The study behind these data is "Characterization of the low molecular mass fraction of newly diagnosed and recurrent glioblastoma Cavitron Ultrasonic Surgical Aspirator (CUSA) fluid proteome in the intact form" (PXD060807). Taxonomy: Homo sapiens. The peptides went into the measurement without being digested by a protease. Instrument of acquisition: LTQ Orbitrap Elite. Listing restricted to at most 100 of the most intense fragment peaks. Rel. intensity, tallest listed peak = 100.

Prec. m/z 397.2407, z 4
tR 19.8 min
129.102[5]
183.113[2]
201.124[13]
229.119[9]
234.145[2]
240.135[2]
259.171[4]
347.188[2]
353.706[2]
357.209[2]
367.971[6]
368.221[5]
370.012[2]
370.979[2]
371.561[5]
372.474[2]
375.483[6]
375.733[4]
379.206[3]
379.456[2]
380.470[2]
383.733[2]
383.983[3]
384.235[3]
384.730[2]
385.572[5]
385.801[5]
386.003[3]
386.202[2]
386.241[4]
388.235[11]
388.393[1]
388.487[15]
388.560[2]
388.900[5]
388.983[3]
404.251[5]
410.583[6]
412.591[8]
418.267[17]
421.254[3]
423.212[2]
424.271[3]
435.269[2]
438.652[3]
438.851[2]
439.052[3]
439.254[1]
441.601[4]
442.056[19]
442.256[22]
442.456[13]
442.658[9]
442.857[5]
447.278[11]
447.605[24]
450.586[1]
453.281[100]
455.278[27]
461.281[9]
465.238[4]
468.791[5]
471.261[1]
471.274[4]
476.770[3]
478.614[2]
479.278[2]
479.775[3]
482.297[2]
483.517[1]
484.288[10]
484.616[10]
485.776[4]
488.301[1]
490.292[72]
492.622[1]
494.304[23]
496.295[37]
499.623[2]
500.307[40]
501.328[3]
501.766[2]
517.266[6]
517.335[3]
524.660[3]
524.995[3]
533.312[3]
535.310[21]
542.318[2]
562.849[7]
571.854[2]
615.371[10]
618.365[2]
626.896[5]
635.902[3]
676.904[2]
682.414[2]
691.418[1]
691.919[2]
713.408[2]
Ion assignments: 201.124 [a2], 229.119 [b2], 234.145 [y2], 259.171 [y5²⁺], 357.209 [b3], 372.474 [y13⁴⁺], 386.241 [y4-H2O], 404.251 [y4], 410.583 [y11³⁺], 453.281 [y12³⁺], 471.261 [b4], 494.304 [b13³⁺], 496.295 [y13³⁺], 500.307 [y5-NH3], 501.328 [y9²⁺], 517.335 [y5], 535.310 [b9²⁺], 615.371 [y11²⁺], 676.904 [b12²⁺]
Best candidate: VEKNNSRIKLGLKS - 50%; alternatively VEKNNSRIKLGIKS - 50%
Measured neutral mass: 1584.934 Da